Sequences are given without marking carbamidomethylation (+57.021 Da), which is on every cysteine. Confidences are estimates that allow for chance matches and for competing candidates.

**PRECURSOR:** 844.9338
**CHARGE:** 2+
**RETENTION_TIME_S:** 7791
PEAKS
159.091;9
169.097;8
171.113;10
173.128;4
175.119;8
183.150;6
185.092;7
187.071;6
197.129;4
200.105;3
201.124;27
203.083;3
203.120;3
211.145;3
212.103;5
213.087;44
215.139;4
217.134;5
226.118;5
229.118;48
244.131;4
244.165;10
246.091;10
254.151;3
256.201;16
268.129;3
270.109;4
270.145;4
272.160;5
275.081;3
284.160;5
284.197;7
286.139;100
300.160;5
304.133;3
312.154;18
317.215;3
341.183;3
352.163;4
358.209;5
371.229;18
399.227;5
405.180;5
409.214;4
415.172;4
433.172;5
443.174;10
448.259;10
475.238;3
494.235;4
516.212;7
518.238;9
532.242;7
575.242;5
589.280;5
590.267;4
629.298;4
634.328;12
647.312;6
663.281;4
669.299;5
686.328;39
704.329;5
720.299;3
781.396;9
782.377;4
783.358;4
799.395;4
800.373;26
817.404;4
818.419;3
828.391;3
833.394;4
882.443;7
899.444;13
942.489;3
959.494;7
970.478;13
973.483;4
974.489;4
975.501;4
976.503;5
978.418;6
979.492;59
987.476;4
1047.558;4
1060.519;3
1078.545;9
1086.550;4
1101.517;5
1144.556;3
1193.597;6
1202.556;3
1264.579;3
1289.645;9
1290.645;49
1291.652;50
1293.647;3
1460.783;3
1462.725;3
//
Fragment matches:
201.124 a2
229.118 b2
268.129 b3-H2O
286.139 b3
312.154 int. PDV
317.215 y3
371.229 a4
399.227 b4
448.259 y4
532.242 int. PTFGE
634.328 y6
663.281 int. PTFGEM
781.396 y7
882.443 y8
979.492 y9
1078.545 y10
1193.597 y11
1290.645 y12
1291.652 y12 isotope
Peptide call: VEGLPDVPTFGEMGLK
How sure: very strong
Also possible: none found
PTMs: none; Theoretical neutral mass: 1687.8491 Da; Precursor mass error: +2.3 ppm; Intensity explained: 46%; Bonds covered: 11 of 15; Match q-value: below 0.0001; Organism: Cupriavidus metallidurans; Measured neutral mass: 1687.853 Da; Order taken from the database: V1-E2, G11-E12, G14-K16
Probably co-isolated: AAPDGYTIGISTVSTMAVNPACNPK (3+, m/z 845.75): y2 244.165, y3 358.209, y4 518.238, y5 589.280, y6 686.328, y7 800.373, y8 899.444, y9 970.478, y10 1101.517

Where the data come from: The sample originates from Cupriavidus metallidurans CH34. Ultrasonication, ultracentrifugation into soluble and membrane fractions, SP3 digestion with trypsin/Lys-C, C18 cleanup; 180 min nanoLC gradient, Orbitrap Exploris 480 with FAIMS, label-free. Sample conditions: medium: Tris-buffered mineral salt medium with sodium gluconate. Proteolysis: trypsin. Spectra were recorded on Orbitrap Exploris 480 using HCD fragmentation.